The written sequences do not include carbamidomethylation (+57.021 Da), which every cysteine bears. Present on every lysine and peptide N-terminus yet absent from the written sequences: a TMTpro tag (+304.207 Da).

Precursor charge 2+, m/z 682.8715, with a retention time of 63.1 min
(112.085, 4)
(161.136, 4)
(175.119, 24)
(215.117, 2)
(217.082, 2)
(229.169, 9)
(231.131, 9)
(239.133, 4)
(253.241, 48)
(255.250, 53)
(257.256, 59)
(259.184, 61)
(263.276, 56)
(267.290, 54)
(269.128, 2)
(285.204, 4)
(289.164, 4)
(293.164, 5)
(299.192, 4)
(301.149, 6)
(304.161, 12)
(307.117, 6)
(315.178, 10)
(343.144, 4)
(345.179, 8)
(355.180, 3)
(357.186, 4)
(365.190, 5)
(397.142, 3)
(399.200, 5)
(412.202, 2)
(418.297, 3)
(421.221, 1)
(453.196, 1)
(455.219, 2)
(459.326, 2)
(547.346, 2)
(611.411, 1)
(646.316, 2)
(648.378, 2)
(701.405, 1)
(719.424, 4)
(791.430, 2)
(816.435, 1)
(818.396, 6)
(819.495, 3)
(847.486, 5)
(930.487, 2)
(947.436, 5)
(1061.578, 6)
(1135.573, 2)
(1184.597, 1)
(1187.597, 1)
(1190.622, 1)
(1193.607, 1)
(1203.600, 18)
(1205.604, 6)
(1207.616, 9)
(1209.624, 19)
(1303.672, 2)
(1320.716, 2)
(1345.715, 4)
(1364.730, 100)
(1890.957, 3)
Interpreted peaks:
175.119  y1 +R
304.161  y2 +E
646.316  y5 +QVD
818.396  y7 +TA
947.436  y8 +E
418.297  b1 +I
547.346  b2 +E
648.378  b3 +T
719.424  b4 +A
847.486  b5 +Q
1061.578  b7 +VD
1190.622  b8 +E
701.405  b4-H2O
1364.730  parent
Sequence: IETAQVDER
Estimated confidence: 0.85
PTMs: only the fixed ones; Calculated mass: 1363.7268 Da; Mass error: +1.2 ppm; Intensity explained: 25%; Neutral mass: 1363.728 Da; Specificity: one end was not made by the enzyme; Order not shown by the fragments: V6-D7

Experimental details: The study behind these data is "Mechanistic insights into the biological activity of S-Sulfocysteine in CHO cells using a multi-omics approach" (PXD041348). This sample is of Cricetulus griseus origin. Protease for the digest: trypsin. Instrument of acquisition: timsTOF Pro.